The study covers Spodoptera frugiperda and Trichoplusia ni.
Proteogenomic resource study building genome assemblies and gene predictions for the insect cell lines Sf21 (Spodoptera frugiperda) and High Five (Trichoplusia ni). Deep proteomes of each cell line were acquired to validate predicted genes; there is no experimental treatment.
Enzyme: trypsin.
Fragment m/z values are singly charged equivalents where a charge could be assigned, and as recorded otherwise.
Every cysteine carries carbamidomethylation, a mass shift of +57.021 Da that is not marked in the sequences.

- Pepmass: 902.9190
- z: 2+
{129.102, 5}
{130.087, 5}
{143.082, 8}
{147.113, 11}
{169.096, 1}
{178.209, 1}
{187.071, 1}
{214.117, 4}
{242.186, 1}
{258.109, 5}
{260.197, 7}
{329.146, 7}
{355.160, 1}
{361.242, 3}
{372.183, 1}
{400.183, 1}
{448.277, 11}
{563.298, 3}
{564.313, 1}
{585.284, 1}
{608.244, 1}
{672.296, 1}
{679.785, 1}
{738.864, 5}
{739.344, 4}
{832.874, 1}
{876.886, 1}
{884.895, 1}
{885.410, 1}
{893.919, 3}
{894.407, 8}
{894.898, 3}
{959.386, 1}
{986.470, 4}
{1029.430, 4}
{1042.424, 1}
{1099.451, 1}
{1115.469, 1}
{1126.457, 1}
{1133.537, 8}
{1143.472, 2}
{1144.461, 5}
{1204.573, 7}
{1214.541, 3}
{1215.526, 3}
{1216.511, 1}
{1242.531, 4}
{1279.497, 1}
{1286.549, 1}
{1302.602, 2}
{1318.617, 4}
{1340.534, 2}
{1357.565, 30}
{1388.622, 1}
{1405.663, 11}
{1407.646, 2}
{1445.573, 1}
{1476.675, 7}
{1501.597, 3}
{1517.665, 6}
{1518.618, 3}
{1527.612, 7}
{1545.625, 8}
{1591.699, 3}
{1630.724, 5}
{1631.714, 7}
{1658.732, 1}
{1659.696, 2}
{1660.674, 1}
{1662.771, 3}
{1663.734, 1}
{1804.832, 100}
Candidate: no confident match